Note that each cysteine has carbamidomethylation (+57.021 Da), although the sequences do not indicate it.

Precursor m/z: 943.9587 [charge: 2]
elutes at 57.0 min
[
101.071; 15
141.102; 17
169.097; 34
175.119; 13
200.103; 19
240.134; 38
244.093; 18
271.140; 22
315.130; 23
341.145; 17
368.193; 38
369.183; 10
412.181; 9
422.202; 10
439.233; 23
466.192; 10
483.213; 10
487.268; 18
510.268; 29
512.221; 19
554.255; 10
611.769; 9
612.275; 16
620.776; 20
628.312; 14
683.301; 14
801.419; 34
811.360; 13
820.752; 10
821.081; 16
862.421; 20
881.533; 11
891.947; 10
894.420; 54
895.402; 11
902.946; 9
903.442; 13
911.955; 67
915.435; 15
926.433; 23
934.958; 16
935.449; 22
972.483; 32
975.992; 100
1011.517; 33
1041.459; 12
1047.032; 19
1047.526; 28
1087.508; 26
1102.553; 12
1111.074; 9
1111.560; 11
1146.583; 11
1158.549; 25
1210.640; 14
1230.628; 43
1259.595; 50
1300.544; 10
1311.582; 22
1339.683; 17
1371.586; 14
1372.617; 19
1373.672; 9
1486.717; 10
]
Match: VPGM(ox)NITADGNPSGNATVR, strong
Elemental formula: C76H127N25O29S
Monoisotopic mass: 1885.8952 Da
Explained intensity: 29%
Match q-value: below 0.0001
Residues whose order the peaks leave open: P2-M4, N5-I6, G10-N11, P12-V18
Identified fragments: 175.119 is y1 | 244.093 is internal ADG | 628.312 is b6 | 801.419 is y8 | 862.421 is y18-CH4SO^2+ | 894.420 is y18^2+ | 911.955 is precursor-CH4SO^2+ | 935.449 is precursor-NH3^2+ | 972.483 is y10 | 1087.508 is y11 | 1158.549 is y12 | 1259.595 is y13 | 1486.717 is y15

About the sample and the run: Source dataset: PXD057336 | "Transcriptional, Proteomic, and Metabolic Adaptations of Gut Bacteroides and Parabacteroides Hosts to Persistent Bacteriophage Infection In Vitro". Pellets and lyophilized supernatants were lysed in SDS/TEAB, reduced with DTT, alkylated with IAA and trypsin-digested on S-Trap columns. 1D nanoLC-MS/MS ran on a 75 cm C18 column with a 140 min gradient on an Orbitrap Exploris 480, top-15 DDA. The protease here was trypsin. Fragmentation: HCD; instrument: Orbitrap Exploris 480.